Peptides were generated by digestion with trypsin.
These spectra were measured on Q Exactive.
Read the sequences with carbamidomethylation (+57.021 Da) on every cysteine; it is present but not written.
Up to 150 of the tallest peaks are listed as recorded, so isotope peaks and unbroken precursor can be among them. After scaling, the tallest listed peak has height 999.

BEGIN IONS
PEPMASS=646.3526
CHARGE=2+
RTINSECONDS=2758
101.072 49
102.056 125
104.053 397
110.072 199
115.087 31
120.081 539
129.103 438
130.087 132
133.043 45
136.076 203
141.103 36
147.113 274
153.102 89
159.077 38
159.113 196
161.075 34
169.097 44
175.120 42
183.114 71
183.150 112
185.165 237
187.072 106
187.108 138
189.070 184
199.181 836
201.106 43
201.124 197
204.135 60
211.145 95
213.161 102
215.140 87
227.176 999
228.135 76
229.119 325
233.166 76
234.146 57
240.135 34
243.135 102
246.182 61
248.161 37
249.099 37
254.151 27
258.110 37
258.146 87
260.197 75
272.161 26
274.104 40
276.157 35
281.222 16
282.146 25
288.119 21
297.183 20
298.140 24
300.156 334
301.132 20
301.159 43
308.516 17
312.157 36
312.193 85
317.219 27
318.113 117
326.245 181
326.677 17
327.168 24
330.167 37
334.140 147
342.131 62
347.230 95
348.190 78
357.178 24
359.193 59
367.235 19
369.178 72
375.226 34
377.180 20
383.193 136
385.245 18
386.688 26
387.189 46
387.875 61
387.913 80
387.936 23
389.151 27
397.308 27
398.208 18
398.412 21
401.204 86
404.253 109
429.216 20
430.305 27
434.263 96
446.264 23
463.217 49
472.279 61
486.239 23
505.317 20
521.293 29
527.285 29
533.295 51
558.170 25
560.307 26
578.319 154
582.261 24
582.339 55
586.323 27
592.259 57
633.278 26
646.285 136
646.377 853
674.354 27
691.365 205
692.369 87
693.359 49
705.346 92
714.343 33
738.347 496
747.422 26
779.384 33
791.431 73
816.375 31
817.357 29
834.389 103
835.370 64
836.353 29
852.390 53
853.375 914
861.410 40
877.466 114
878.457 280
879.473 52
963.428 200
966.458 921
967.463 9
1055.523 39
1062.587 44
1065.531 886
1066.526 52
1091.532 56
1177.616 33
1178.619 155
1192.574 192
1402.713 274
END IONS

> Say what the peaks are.
129.10 is y1-H2O+, 130.09 is y1-NH3+, 133.04 is imm(C(cam)), 147.11 is y1+, 183.11 is internal-SL-H2O, 185.17 is internal-LV-CO, 199.18 is a2+, 201.12 is internal-SL, 213.16 is internal-LV, 227.18 is b2+, 229.12 is internal-IN[Deamidated], 260.20 is y2+, 326.25 is b3+, 347.23 is y3+, 389.15 is internal-IN[Deamidated]C, 434.26 is y4+, 521.29 is y5+, 560.31 is y6-H2O+, 578.32 is y6+, 738.35 is y7+, 835.37 is y8-H2O+, 836.35 is y8-NH3+, 853.38 is y8+, 966.46 is y9+, 967.46 is y9+ M+1, 1065.53 is y10+, 1066.53 is y10+ M+1, 1178.62 is y11+

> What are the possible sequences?
ILVIN[Deamidated]CGSSSLK
Estimated confidence: 0.99